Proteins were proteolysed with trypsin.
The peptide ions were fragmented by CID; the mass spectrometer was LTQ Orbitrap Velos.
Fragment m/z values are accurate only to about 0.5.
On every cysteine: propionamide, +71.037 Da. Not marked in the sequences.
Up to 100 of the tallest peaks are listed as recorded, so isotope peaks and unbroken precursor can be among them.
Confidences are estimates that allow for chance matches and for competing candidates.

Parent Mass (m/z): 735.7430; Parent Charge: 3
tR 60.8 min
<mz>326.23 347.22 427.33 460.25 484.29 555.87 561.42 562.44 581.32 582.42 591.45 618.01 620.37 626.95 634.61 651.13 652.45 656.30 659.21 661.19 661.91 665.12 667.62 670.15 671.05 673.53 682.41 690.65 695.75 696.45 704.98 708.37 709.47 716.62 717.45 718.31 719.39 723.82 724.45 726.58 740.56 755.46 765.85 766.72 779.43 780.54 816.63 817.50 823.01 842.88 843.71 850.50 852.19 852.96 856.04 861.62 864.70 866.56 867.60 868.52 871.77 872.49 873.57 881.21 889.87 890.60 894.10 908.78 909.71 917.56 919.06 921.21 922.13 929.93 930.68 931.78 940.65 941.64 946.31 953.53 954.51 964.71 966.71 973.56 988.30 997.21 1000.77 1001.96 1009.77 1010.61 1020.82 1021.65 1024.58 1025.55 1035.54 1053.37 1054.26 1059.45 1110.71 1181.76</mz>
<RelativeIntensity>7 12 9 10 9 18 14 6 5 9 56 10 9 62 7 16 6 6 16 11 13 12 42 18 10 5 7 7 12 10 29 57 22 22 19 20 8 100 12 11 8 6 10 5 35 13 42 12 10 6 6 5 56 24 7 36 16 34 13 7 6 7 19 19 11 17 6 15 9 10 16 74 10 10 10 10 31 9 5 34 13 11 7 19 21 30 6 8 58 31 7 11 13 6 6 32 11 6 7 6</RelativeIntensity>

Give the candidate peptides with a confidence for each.
VILTGPTSVNAGAASSAFTISIK
Match probability: 99%

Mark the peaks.
326.23 (b3+), 347.22 (y3+), 427.33 (b4+), 460.25 (y4+), 484.29 (b5+), 555.87 (b12++), 561.42 (y5+), 562.44 (y5+ isotope), 581.32 (b6+), 582.42 (b13-H2O++), 591.45 (b13++), 618.01 (b14-H2O++), 626.95 (b14++), 682.41 (b7+), 704.98 (b16-H2O++), 708.37 (y6+), 709.47 (y6+ isotope), 779.43 (y7+), 780.54 (y7+ isotope), 823.01 (b18++), 850.50 (b9-H2O+), 861.62 (y18++), 866.56 (y8+), 867.60 (y8+ isotope), 868.52 (b9+), 873.57 (b19++), 889.87 (y19++), 921.21 (b20-H2O++), 929.93 (b20++), 940.65 (y20++), 953.53 (y9+), 954.51 (y9+ isotope), 973.56 (b21++), 997.21 (y21++), 1024.58 (y10+), 1025.55 (y10+ isotope), 1035.54 (b11-H2O+), 1110.71 (b12+), 1181.76 (b13+)

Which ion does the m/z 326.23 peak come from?
What appears at m/z 326.23 is b3+, namely the first 3 residues (VIL), charge 1+.

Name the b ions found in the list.
b3, b4, b5, b6, b7, b9, b12, b13, b14, b18, b19, b20 and b21.

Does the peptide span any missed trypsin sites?
No missed sites.

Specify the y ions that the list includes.
y3, y4, y5, y6, y7, y8, y9, y10, y18, y19, y20 and y21.